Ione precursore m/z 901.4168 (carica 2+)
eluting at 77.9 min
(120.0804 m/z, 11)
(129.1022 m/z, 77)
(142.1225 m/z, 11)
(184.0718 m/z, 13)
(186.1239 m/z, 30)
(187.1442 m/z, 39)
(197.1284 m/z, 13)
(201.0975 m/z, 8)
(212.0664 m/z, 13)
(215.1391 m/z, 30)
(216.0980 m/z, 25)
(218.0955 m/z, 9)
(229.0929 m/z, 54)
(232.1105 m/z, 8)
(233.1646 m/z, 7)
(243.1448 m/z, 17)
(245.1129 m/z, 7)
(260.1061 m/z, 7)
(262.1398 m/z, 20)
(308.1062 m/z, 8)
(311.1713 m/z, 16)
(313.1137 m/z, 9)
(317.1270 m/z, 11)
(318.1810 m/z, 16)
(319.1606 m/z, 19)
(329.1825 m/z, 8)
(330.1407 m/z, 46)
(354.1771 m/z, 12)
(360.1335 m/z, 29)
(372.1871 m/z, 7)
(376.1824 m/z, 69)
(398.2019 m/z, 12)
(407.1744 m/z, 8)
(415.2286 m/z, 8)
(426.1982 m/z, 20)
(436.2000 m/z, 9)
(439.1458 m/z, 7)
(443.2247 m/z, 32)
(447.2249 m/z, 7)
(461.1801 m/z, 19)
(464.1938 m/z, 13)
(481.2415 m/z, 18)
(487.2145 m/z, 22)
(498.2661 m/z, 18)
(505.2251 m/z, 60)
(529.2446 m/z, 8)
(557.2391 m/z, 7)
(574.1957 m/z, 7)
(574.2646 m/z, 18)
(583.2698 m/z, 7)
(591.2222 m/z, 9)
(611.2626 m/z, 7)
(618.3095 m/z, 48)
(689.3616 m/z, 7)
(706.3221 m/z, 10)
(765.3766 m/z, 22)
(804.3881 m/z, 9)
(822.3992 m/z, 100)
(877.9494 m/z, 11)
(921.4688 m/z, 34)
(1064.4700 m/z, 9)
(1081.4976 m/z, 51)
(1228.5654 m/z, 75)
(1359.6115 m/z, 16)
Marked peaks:
mz,ion
262.1398,y2 +KD
319.1606,y3 +G
376.1824,y4 +G
505.2251,y5 +E
618.3095,y6 +L
765.3766,y7 +F
822.3992,y8 +G
921.4688,y9 +V
1081.4976,y10 +C(+57.02)
1228.5654,y11 +F
1359.6115,y12 +M
215.1391,b2 +IT
329.1825,b3 +N
443.2247,b4 +N
574.2646,b5 +M
245.1129,y2-NH3
487.2145,y5-H2O
804.3881,y8-H2O
1064.4700,y10-NH3
197.1284,b2-H2O
311.1713,b3-H2O
426.1982,b4-NH3
557.2391,b5-NH3
187.1442,a2
415.2286,a4
186.1239,internal-GK
201.0975,internal-NN-CO
216.0980,internal-TN
229.0929,internal-NN
232.1105,internal-C(+57.02)V-CO
243.1448,internal-GGK
260.1061,internal-C(+57.02)V
308.1062,internal-FC(+57.02)
317.1270,internal-C(+57.02)VG
318.1810,internal-GFL
330.1407,internal-TNN
360.1335,internal-NNM
372.1871,internal-EGGK
407.1744,internal-FC(+57.02)V
439.1458,internal-MFC(+57.02)
447.2249,internal-GFLE
461.1801,internal-TNNM
464.1938,internal-FC(+57.02)VG
120.0804,Imm-F
Best match: ITNNMFC(+57.02)VGFLEGGKD, 99%
Mods: carbamidomethylation on C7 | Error: +0.9 ppm | Intensity explained: 80% | Source protein: Trypsin-2 (PRSS2, P07478) | Protein positions: 179-194 | Organism: Homo sapiens | Precursor neutral mass: 1800.819 Da | Residues the ladder does not order: I1-T2, K15-D16

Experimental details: The origin of the sample is Homo sapiens. Experimental condition: clinical group: histologically normal; time: adult; material: pancreas; extract: basic reversed-phase peptide fractionation; method: basic reversed-phase fractionation, LTQ Orbitrap Elite; fraction: 03. Which fragmentation method? HCD.